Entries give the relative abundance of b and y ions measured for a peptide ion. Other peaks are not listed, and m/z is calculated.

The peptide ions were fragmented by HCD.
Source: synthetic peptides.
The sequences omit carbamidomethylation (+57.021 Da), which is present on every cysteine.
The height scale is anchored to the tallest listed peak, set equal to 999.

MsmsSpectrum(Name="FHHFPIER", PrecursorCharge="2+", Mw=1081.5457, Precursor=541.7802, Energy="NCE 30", msms=[(175.119,113,"y1"),(285.135,851,"b2"),(399.716,286,"y6^2+"),(422.194,216,"b3"),(468.246,256,"y7^2+"),(514.298,382,"y4"),(569.262,35,"b4"),(661.367,464,"y5"),(798.426,999,"y6")])

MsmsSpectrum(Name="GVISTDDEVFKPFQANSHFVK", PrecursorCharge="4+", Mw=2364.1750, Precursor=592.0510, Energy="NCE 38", msms=[(147.113,267,"y1"),(157.097,513,"b2"),(197.128,50,"y3^2+"),(246.181,170,"y2"),(270.181,153,"b3"),(357.213,32,"b4"),(366.195,27,"y6^2+"),(393.250,236,"y3"),(530.309,139,"y4"),(539.277,30,"y9^2+"),(587.804,372,"y10^2+"),(617.341,134,"y5"),(651.851,271,"y11^2+"),(725.385,161,"y12^2+"),(731.383,195,"y6"),(774.920,114,"y13^2+"),(802.421,317,"y7"),(839.441,63,"y14^2+"),(896.954,87,"y15^2+"),(930.479,156,"y8"),(954.468,145,"y16^2+"),(1004.992,38,"y17^2+"),(1048.508,65,"y18^2+"),(1077.548,82,"y9"),(1174.600,999,"y10"),(1302.695,95,"y11"),(1449.764,71,"y12")])

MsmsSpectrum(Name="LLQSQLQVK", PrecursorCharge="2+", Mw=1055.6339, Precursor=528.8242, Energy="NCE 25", msms=[(147.113,138,"y1"),(227.175,487,"b2"),(246.181,197,"y2"),(308.195,6,"y5^2+"),(355.234,176,"b3"),(374.240,132,"y3"),(415.740,402,"y7^2+"),(442.266,31,"b4"),(472.282,197,"y8^2+"),(487.324,127,"y4"),(570.325,50,"b5"),(615.382,84,"y5"),(683.409,48,"b6"),(702.414,683,"y6"),(811.467,55,"b7"),(830.473,999,"y7"),(910.536,40,"b8"),(943.557,89,"y8")])

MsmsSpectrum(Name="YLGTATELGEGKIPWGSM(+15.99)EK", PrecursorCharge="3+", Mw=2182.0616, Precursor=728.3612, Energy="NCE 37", msms=[(147.113,230,"y1"),(212.099,146,"y3^2+"),(276.155,55,"y2"),(277.155,278,"b2"),(284.126,111,"y5^2+"),(334.176,81,"b3"),(423.191,78,"y3"),(425.692,55,"y7^2+"),(567.244,246,"y5"),(753.324,119,"y6"),(850.376,999,"y7"),(963.460,92,"y8"),(1148.577,84,"y10"),(1334.641,105,"y12")])

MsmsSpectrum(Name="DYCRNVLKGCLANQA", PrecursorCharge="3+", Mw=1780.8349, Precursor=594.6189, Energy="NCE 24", msms=[(218.114,240,"y2"),(279.098,72,"b2"),(332.156,149,"y3"),(355.140,41,"b5^2+"),(404.674,244,"b6^2+"),(461.216,85,"b7^2+"),(525.263,33,"b8^2+"),(553.774,41,"b9^2+"),(633.790,577,"b10^2+"),(690.332,893,"b11^2+"),(709.272,146,"b5"),(725.850,999,"b12^2+"),(752.380,80,"y13^2+"),(782.872,903,"b13^2+"),(808.341,359,"b6"),(846.901,165,"b14^2+"),(861.425,40,"y8"),(921.425,600,"b7"),(1049.520,48,"b8")])